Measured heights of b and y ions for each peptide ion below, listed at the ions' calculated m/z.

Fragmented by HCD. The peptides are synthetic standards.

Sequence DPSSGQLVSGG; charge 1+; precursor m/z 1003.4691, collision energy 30
213.087;7.0 (b2)
220.093;4.0 (y3)
300.119;12.0 (b3)
387.151;7.0 (b4)
444.173;8.0 (b5)
572.231;70.0 (b6)
685.315;100.0 (b7)
784.384;52.0 (b8)
871.416;8.0 (b9)

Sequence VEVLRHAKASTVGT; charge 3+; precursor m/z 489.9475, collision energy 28
120.066;34.0 (y1)
177.087;41.0 (y2)
229.118;20.0 (b2)
328.187;4.0 (b3)
441.271;8.0 (b4)
502.804;5.0 (b9 2+)
570.828;9.0 (y11 2+)
596.844;33.0 (b11 2+)
620.362;38.0 (y12 2+)
646.378;100.0 (b12 2+)
674.888;50.0 (b13 2+)
684.883;19.0 (y13 2+)
805.468;11.0 (b7)

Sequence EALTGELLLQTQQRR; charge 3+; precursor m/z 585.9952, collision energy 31
175.119;5.0 (y1)
201.087;13.0 (b2)
314.171;2.0 (b3)
408.725;3.0 (y6 2+)
465.267;7.0 (y7 2+)
521.809;10.0 (y8 2+)
578.352;26.0 (y9 2+)
642.873;18.0 (y10 2+)
671.383;100.0 (y11 2+)
721.907;94.0 (y12 2+)
778.449;28.0 (y13 2+)
813.968;4.0 (y14 2+)

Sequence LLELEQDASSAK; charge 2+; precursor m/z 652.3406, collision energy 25
147.113;5.0 (y1)
218.150;4.0 (y2)
227.175;100.0 (b2)
305.182;10.0 (y3)
353.672;2.0 (y7 2+)
356.218;66.0 (b3)
392.214;14.0 (y4)
418.193;3.0 (y8 2+)
463.251;12.0 (y5)
469.302;14.0 (b4)
474.735;5.0 (y9 2+)
539.257;17.0 (y10 2+)
578.278;22.0 (y6)
595.799;18.0 (y11 2+)
598.345;7.0 (b5)
706.337;38.0 (y7)
726.403;2.0 (b6)
835.379;60.0 (y8)
841.430;2.0 (b7)
912.467;2.0 (b8)
948.463;58.0 (y9)
999.499;1.0 (b9)
1077.506;89.0 (y10)
1190.590;7.0 (y11)

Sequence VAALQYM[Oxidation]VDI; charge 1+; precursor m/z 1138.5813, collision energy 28
171.113;14.0 (b2)
242.150;100.0 (b3)
346.197;4.0 (y3)
355.234;43.0 (b4)
483.293;57.0 (b5)
493.233;30.0 (y4)
646.356;70.0 (b6)
656.296;53.0 (y5)
784.355;20.0 (y6)
793.391;95.0 (b7)
892.460;52.0 (b8)
897.439;10.0 (y7)
968.476;7.0 (y8)
1007.487;33.0 (b9)

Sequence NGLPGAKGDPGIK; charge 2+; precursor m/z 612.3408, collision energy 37
147.113;9.0 (y1)
172.072;43.0 (b2)
260.197;5.0 (y2)
285.156;23.0 (b3)
317.218;6.0 (y3)
393.229;4.0 (y8 2+)
414.271;100.0 (y4)
421.740;1.0 (y9 2+)
470.267;8.0 (y10 2+)
586.320;5.0 (y6)
714.414;3.0 (y7)
785.452;2.0 (y8)
810.410;5.0 (b9)
842.473;5.0 (y9)
939.526;24.0 (y10)

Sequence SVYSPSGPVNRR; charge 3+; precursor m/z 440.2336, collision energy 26
187.108;9.0 (b2)
350.171;1.0 (b3)
441.749;20.0 (y8 2+)
485.265;21.0 (y9 2+)
566.797;100.0 (y10 2+)

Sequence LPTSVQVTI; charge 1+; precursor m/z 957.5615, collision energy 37
132.102;5.4 (y1)
211.144;100.0 (b2)
233.150;32.2 (y2)
312.192;66.1 (b3)
399.224;89.3 (b4)
460.277;5.4 (y4)
498.292;50.0 (b5)
626.351;58.9 (b6)
725.419;5.4 (b7)
826.467;1.8 (b8)
844.477;3.6 (y8)

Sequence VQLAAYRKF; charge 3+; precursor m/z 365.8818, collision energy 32
166.086;7.0 (y1)
228.134;11.0 (b2)
294.181;8.0 (y2)
307.176;5.0 (y4 2+)
341.218;1.0 (b3)
342.695;15.0 (y5 2+)
378.214;17.0 (y6 2+)
434.756;4.0 (y7 2+)
450.282;12.0 (y3)
613.346;43.0 (y4)
684.383;76.0 (y5)
755.420;100.0 (y6)
868.504;7.0 (y7)